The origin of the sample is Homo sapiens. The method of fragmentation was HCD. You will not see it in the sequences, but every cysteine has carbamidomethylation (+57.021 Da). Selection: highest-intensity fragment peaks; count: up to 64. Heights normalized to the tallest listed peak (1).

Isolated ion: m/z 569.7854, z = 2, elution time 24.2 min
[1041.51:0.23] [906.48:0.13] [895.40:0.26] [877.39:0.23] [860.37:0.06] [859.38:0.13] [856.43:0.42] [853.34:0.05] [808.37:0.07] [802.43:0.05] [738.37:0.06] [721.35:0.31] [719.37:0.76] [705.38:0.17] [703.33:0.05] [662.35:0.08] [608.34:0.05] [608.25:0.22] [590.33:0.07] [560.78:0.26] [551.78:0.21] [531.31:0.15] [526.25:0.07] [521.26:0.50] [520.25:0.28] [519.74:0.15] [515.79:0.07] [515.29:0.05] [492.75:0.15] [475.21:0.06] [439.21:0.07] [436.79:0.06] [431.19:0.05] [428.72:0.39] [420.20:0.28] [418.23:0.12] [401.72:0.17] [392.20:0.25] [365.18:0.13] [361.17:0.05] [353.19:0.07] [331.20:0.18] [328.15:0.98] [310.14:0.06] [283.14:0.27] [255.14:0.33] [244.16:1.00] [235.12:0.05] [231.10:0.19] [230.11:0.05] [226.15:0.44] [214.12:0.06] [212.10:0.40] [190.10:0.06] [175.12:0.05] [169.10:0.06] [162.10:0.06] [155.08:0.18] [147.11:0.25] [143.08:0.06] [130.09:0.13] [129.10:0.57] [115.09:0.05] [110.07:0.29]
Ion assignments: 110.07 is Imm-H; 129.10 is y1-H2O; 130.09 is y1-NH3; 147.11 is y1; 155.08 is b2; 212.10 is b3; 226.15 is y2-H2O; 244.16 is y2; 255.14 is a4; 283.14 is b4; 331.20 is y3; 361.17 is b8++; 392.20 is a5; 418.23 is y4; 420.20 is b5; 428.72 is y8++; 439.21 is b10-H2O++; 492.75 is y10++; 521.26 is y11++; 531.31 is y5; 560.78 is precursor-H2O++; 608.25 is b7; 662.35 is y6; 703.33 is b8-H2O; 719.37 is y7; 721.35 is b8; 808.37 is b9; 856.43 is y8; 877.39 is b10-H2O; 895.40 is b10; 1041.51 is y11
Assignment: PGGAHGMLSSPK
Conf.: 99%
Chemical formula: C48H79N15O15S | Theoretical neutral mass: 1137.5601 Da | Intensity explained: 70% | Backbone bonds with an ion: 11 of 11 | Source protein: AT-rich interactive domain-containing protein 3A (ARID3A, Q99856) | Species: Homo sapiens